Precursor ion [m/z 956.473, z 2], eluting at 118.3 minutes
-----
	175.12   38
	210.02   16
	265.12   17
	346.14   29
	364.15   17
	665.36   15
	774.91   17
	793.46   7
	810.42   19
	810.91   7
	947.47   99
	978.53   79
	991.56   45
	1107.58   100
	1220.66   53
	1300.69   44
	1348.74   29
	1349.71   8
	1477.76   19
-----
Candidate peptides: {"EYAAEQIEGQKTEFIR": "99%"}
Molecular formula: C84H130N22O29 | Theoretical neutral mass: 1910.9374 Da | Species: Pseudomonas putida | Observed mass: 1910.931 Da
Peak annotations:
175.12,y1
665.36,y5
793.46,y6
978.53,y8
1107.58,y9
1220.66,y10
1348.74,y11
1477.76,y12
774.91,y13^2
810.42,y14^2
364.15,b3
346.14,b3-H2O
265.12,a2
947.47,precursor-H2O^2

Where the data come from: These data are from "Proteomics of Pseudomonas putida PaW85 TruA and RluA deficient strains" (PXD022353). The sample analysed here came from Pseudomonas putida KT2440. Sample details: strain: PaW85 (KT2440 isogenic); material: whole cells; genotype: truA deletion; medium: M9 glucose + casamino acids; time: mid-log phase. For digestion, trypsin was used. The instrument was LTQ Orbitrap XL.